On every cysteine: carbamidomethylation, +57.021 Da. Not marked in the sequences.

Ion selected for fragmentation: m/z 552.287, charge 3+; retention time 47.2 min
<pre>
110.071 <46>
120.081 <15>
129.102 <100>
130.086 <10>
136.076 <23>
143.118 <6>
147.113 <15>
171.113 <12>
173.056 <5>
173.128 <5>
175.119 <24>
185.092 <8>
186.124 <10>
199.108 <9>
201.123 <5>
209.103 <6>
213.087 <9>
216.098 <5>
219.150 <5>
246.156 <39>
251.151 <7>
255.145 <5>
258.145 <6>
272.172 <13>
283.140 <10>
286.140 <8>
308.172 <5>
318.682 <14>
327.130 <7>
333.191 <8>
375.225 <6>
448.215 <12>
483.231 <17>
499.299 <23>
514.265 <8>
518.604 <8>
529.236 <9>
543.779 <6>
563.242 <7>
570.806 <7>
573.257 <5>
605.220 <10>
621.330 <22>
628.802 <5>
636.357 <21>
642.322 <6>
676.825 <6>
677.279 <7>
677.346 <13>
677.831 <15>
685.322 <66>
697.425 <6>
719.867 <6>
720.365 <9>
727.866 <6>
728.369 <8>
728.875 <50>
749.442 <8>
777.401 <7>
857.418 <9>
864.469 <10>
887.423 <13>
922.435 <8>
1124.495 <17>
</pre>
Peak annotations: 110.071 is imm(H) | 171.113 is a2 | 175.119 is y1 | 199.108 is b2 | 258.145 is a3 | 286.140 is b3 | 514.265 is y8(2+) | 518.604 is y13(3+) | 570.806 is y9(2+) | 621.330 is y10(2+) | 719.867 is y12-18(2+) | 720.365 is y12-17(2+) | 728.875 is y12(2+) | 777.401 is y13(2+)
Interpretation: TPSQTLANLTHCRR
Est. probability: 99%
PTMs: only the fixed ones; Formula: C67H115N25O22S; Theoretical neutral mass: 1653.8369 Da; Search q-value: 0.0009

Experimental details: The sample was digested using trypsin. Mass spectrometer: Orbitrap Exploris 480. Fragmentation method: HCD.